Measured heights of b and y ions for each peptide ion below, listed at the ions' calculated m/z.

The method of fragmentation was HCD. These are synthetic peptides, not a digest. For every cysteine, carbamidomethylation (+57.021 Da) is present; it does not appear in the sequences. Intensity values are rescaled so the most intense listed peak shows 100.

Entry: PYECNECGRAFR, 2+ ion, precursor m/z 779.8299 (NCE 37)
1384.541 ... 29% b(11)
766.378 ... 13% y(6)
731.304 ... 60% y(11) 2+
649.772 ... 32% y(10) 2+
585.251 ... 71% y(9) 2+
393.224 ... 42% y(3)
390.166 ... 48% b(3)
322.187 ... 13% y(2)
261.123 ... 80% b(2)
175.119 ... 100% y(1)

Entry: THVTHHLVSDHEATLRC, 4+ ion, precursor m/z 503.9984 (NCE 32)
1187.547 ... 3% y(10)
1127.559 ... 2% b(10)
1088.479 ... 6% y(9)
1001.447 ... 2% y(8)
886.420 ... 5% y(7)
838.402 ... 2% y(14) 2+
826.432 ... 2% b(7)
787.878 ... 3% y(13) 2+
749.361 ... 44% y(6)
719.349 ... 19% y(12) 2+
713.348 ... 5% b(6)
697.334 ... 2% b(12) 2+
650.819 ... 37% y(11) 2+
637.980 ... 5% y(16) 3+
632.813 ... 10% b(11) 2+
620.318 ... 100% y(5)
594.277 ... 43% y(10) 2+
592.293 ... 40% y(15) 3+
576.289 ... 19% b(5)
564.283 ... 47% b(10) 2+
560.281 ... 3% b(15) 3+
559.271 ... 18% y(14) 3+
549.281 ... 59% y(4)
544.743 ... 24% y(9) 2+
525.588 ... 20% y(13) 3+
522.587 ... 2% b(14) 3+
506.770 ... 3% b(9) 2+
501.227 ... 6% y(8) 2+
488.904 ... 7% b(13) 3+
479.902 ... 33% y(12) 3+
465.225 ... 33% b(12) 3+
463.254 ... 6% b(8) 2+
448.234 ... 19% y(3)
443.714 ... 26% y(7) 2+
439.230 ... 9% b(4)
422.211 ... 22% b(11) 3+
413.720 ... 12% b(7) 2+
357.178 ... 28% b(6) 2+
338.182 ... 25% b(3)
335.150 ... 12% y(2)
288.648 ... 2% b(5) 2+
239.114 ... 69% b(2)
179.048 ... 13% y(1)

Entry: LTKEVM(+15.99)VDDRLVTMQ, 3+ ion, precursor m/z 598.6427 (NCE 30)
977.472 ... 3% y(8)
932.476 ... 3% b(8)
840.918 ... 2% y(14) 2+
824.426 ... 11% b(14) 2+
758.906 ... 43% b(13) 2+
718.380 ... 7% b(6)
708.382 ... 23% b(12) 2+
658.848 ... 16% b(11) 2+
602.306 ... 9% b(10) 2+
571.345 ... 7% b(5)
472.277 ... 6% b(4)
379.165 ... 4% y(3)
359.694 ... 3% b(6) 2+
343.234 ... 2% b(3)
278.117 ... 18% y(2)
215.139 ... 6% b(2)
147.076 ... 100% y(1)

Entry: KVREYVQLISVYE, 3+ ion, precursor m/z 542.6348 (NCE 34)
1315.773 ... 1% b(11)
1216.705 ... 1% b(10)
1129.673 ... 1% b(9)
1016.589 ... 7% b(8)
903.505 ... 8% b(7)
775.446 ... 5% b(6)
739.922 ... 1% b(12) 2+
676.378 ... 2% b(5)
658.390 ... 5% b(11) 2+
608.856 ... 21% b(10) 2+
565.340 ... 20% b(9) 2+
513.314 ... 1% b(4)
508.798 ... 59% b(8) 2+
452.256 ... 24% b(7) 2+
388.227 ... 1% b(6) 2+
384.272 ... 1% b(3)
311.124 ... 49% y(2)
228.171 ... 1% b(2)
148.060 ... 100% y(1)